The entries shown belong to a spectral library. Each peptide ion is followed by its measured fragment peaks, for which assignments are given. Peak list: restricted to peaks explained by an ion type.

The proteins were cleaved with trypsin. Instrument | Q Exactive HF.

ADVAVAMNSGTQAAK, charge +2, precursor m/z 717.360
129.1024 45 y(1)-H2O
130.0867 10 y(1)-NH3
143.1181 15 VA-CO internal
147.1129 17 y(1)
159.0769 6 a(2)
171.1129 29 VA internal
187.0720 13 b(2)
218.1506 10 y(2)
242.1505 9 AVA internal
258.1454 10 a(3)
270.1811 10 VAV internal
286.1400 100 b(3)
289.1875 10 y(3)
329.1840 12 a(4)
339.1685 7 b(4)-H2O
357.1765 83 b(4)
385.2060 7 DVAV internal
400.2202 10 y(4)-NH3
417.2469 10 y(4)
456.2483 16 b(5)
518.2938 11 y(5)
527.2823 8 b(6)
575.3152 15 y(6)
662.3506 20 y(7)
776.3916 37 y(8)
890.4043 6 y(9)-NH3
907.4324 44 y(9)
961.4330 10 y(10)-NH3
978.4678 95 y(10)
1077.5316 28 y(11)
1148.5668 17 y(12)
How sure: 90%

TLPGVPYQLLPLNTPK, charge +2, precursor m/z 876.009
101.0707 11 immonium Q
129.1016 21 y(1)-H2O
136.0756 13 immonium Y
147.1120 12 y(1)
187.1437 31 a(2)
215.1377 15 b(2)
226.1537 45 y(2)-H2O
244.1651 42 y(2)
254.1488 70 PGV internal
369.2085 13 b(4)
389.1803 31 PYQ internal
440.2825 10 a(5)
468.2794 13 b(5)
502.2657 30 PYQL internal
615.3419 21 PYQLL internal
642.3618 25 y(11) 2+
651.3693 11 y(6)-H2O
669.3896 100 y(6)
782.4713 20 y(7)
895.5526 23 y(8)
1023.6024 12 y(9)
1186.6675 16 y(10)
1283.7275 74 y(11)
How sure: 99%

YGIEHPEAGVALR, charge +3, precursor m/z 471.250
110.0711 36 immonium H
136.0751 100 immonium Y
143.1174 10 GI-CO internal
158.0919 4 y(1)-NH3
171.1124 5 GI internal
175.1182 18 y(1)
193.0967 4 a(2)
199.1066 4 PE-CO internal
227.1017 3 PE internal
239.1130 3 EH-CO internal
249.0980 9 EH-H2O internal
267.1079 12 EH internal
288.2021 4 y(2)
359.2372 6 y(3)
380.1910 3 IEH internal
406.7336 6 y(8) 2+
437.2120 9 GIEH internal
466.2612 6 y(9)-H2O 2+
475.2631 10 y(9) 2+
515.3304 7 y(5)
586.3654 16 y(6)
624.8358 14 y(12) 2+
698.3847 4 y(7)-NH3
715.4067 8 y(7)
812.4600 66 y(8)
949.5140 3 y(9)
How sure: 99%

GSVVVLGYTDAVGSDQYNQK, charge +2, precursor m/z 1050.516
136.0753 13 immonium Y
171.1486 11 VV-CO internal
199.1429 21 VV internal
226.1175 73 b(3)-H2O
244.1283 54 b(3)
258.1446 12 y(2)-NH3
270.1799 12 VLG internal
286.1397 31 DAV internal
315.2013 29 a(4)
325.1847 23 b(4)-H2O
343.1965 100 b(4)
369.2498 11 VVLG internal
372.1876 9 y(3)-NH3
389.2126 23 y(3)
424.2549 23 b(5)-H2O
442.2651 41 b(5)
537.3340 9 b(6)-H2O
552.2747 26 y(4)
612.3658 8 b(7)
663.3092 17 y(12) 2+
680.3376 29 y(5)
795.3577 15 y(6)
882.3934 21 y(7)
922.3867 12 y(8)-NH3
939.4113 92 y(8)
1038.4865 28 y(9)
1109.5134 29 y(10)
1224.5419 22 y(11)
1325.5978 40 y(12)
1488.6508 20 y(13)
1545.6758 74 y(14)
1658.7666 32 y(15)
1757.8251 10 y(16)
How sure: 99%

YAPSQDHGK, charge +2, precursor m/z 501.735
101.0709 2 immonium Q
110.0714 11 immonium H
129.1019 17 y(1)-H2O
130.0861 5 y(1)-NH3
136.0753 88 immonium Y
141.1015 3 AP-CO internal
147.1124 8 y(1)
157.0967 8 PS-CO internal
169.0971 3 AP internal
185.0916 8 PS internal
186.1228 2 y(2)-H2O
195.0871 3 HG internal
204.1339 12 y(2)
207.1122 75 a(2)
235.1066 19 b(2)
253.0928 3 DH internal
323.1811 4 y(3)-H2O
341.1922 26 y(3)
375.6797 17 y(7)-H2O 2+
384.6843 100 y(7) 2+
420.2038 7 y(8) 2+
428.1796 9 PSQD internal
456.2216 9 y(4)
468.1799 3 SQDH internal
565.2356 10 PSQDH internal
566.2624 5 y(5)-H2O
567.2508 5 y(5)-NH3
584.2786 11 y(5)
622.2545 8 PSQDHG internal
653.2988 9 y(6)-H2O
671.3085 53 y(6)
750.3503 10 y(7)-H2O
768.3616 72 y(7)
839.3978 6 y(8)
How sure: 99%

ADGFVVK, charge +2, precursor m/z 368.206
120.0806 100 immonium F
129.1020 46 y(1)-H2O
130.0861 32 y(1)-NH3
147.1124 65 y(1)
159.0763 51 a(2)
187.0704 36 b(2)
228.1700 12 y(2)-H2O
244.0916 5 b(3)
246.1805 70 y(2)
304.1646 57 GFV internal
320.1232 55 DGF internal
345.2481 24 y(3)
403.2333 5 GFVV internal
419.1931 27 DGFV internal
492.3178 7 y(4)
549.3378 57 y(5)
646.3524 9 y(6)-H2O
664.3633 45 y(6)
How sure: 99%